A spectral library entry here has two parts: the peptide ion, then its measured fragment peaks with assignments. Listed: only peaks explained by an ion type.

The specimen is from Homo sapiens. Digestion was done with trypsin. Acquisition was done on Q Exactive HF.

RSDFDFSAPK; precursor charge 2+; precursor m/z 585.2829
120.081 13 imm. F
129.102 53 y1-H2O
147.113 40 y1
226.154 20 y2-H2O
244.165 100 y2
315.199 11 y3
621.266 39 b5
768.335 10 b6
926.407 57 b8
Reliability: high, 99%